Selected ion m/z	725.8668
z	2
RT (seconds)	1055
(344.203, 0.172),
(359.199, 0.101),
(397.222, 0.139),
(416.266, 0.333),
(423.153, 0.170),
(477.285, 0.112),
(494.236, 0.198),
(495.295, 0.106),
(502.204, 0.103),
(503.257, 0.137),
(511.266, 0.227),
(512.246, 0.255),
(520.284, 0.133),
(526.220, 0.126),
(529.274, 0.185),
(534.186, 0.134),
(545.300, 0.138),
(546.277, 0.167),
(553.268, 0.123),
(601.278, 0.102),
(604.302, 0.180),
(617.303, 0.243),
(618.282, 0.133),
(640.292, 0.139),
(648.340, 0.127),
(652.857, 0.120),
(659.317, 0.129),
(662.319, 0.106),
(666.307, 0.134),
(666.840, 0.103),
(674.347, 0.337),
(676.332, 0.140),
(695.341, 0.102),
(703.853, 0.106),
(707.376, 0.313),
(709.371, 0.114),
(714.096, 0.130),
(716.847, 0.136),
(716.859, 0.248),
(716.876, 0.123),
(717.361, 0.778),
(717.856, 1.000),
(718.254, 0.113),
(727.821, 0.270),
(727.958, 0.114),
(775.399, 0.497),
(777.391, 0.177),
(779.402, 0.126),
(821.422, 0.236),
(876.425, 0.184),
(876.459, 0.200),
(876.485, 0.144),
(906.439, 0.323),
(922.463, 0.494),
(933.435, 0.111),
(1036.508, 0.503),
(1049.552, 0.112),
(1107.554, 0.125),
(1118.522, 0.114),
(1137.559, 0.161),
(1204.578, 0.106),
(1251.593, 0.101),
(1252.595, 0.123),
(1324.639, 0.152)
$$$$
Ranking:
1. KANTNFTEEQIR (secure)
Mods: none; Molecular formula: C61H99N19O22; Mass error: -1.5 ppm; Share of listed intensity explained: 52%; Bonds covered: 8 of 11; Precursor neutral mass: 1449.719 Da; Stretches of unproven order: K1-A2, Q10-R12
Peak annotations:
mz,ion
397.222,b4-H2O
416.266,y3
511.266,b5-H2O
512.246,b5-NH3
529.274,b5
545.300,y4
617.303,y10-H2O(2+)
659.317,b6-NH3
674.347,y5
676.332,b6
716.859,prec-H2O(2+)
717.361,prec-NH3(2+)
717.856,prec-NH3(2+) M+1
775.399,y6
777.391,b7
906.439,b8
922.463,y7
1036.508,y8
1137.559,y9
1251.593,y10
1252.595,y10 M+1

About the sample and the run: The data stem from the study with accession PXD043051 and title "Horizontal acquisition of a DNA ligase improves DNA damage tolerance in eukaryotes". The specimen is from Adineta vaga. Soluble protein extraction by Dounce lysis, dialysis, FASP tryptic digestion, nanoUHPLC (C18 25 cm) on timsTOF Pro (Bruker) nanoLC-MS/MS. Sample details: material: whole animal soluble protein extract. The sample was digested using trypsin. Spectra were acquired on timsTOF Pro.